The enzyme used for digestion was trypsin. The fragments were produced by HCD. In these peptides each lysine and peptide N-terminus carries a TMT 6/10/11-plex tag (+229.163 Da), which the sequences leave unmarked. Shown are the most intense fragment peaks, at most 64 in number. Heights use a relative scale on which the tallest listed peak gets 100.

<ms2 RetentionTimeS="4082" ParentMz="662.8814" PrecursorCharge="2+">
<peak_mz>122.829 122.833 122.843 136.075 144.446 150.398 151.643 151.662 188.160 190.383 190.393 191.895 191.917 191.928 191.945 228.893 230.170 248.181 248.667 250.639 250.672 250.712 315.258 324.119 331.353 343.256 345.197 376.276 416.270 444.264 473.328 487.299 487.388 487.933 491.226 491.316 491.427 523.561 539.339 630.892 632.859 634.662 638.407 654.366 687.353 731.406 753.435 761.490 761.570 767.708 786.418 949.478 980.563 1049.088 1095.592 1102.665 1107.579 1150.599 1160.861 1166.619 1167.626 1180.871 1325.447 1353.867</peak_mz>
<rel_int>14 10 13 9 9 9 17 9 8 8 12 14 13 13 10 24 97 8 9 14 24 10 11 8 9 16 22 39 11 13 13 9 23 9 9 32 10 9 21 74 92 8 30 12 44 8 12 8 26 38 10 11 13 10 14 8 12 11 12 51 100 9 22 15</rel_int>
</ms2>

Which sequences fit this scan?
DVQDVYK
Match confidence: confident, 99%
Alternatives: none in contention

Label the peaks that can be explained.
y1 at 376.276, y2 at 539.339, y3 at 638.407, y4 at 753.435, y6 at 980.563, b1 at 345.197, b2 at 444.264, b4 at 687.353, b5 at 786.418, b6 at 949.478, a2 at 416.270, prec-NH3^2 at 654.366, imm. Y at 136.075, whole tag at 230.170

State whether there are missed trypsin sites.
No site was missed.